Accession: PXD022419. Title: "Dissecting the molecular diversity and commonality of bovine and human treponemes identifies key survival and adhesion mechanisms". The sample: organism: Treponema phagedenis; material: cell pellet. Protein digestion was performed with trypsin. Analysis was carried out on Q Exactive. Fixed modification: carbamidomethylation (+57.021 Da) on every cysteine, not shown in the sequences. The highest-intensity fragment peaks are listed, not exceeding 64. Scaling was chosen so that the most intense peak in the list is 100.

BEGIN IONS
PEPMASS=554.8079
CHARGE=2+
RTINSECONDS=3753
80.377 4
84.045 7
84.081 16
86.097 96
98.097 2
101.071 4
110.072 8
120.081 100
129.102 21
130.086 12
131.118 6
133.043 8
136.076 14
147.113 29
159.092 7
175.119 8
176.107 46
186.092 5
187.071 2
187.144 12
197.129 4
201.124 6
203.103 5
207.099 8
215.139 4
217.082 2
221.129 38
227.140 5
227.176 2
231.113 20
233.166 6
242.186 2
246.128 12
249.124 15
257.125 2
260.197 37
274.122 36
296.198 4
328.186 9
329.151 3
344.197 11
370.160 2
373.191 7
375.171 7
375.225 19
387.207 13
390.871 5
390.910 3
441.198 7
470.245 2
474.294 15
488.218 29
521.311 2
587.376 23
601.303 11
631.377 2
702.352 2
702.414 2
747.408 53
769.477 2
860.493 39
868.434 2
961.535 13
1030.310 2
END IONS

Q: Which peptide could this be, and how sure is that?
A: FTLCLVDIK (secure)

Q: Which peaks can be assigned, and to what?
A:
  120.081 F immonium
  86.097 L/I immonium
  747.408 y6+
  860.493 y7+
  221.129 a2+
  260.197 y2+
  274.122 internal LC
  488.218 internal CLVD
  147.113 y1+
  587.376 y5+
  129.102 y1-H2O+
  231.113 b2-H2O+
  375.225 y3+
  84.081 K-NH3 immonium
  474.294 y4+
  249.124 b2+
  961.535 y8+
  387.207 internal LCL
  130.086 y1-NH3+
  187.144 internal TL-CO
  246.128 internal LC-CO
  344.197 b3-H2O+
  328.186 internal LVD
  133.043 C(cam) immonium
  375.171 internal TLC
  373.191 internal CLV
  197.129 internal TL-H2O
  215.139 internal TL
  242.186 y2-H2O+

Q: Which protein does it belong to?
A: DUF6933 domain-containing protein (FUT82_08455, A0A0B7H094, Treponema phagedenis), residues 66 to 74.

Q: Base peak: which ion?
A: m/z 120.081 is F immonium: the immonium ion of phenylalanine.

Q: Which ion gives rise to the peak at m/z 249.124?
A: The peak at m/z 249.124 is the ion b2+, which here means the first 2 residues (FT), charge 1+.

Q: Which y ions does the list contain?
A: y1, y2, y3, y4, y5, y6, y7 and y8.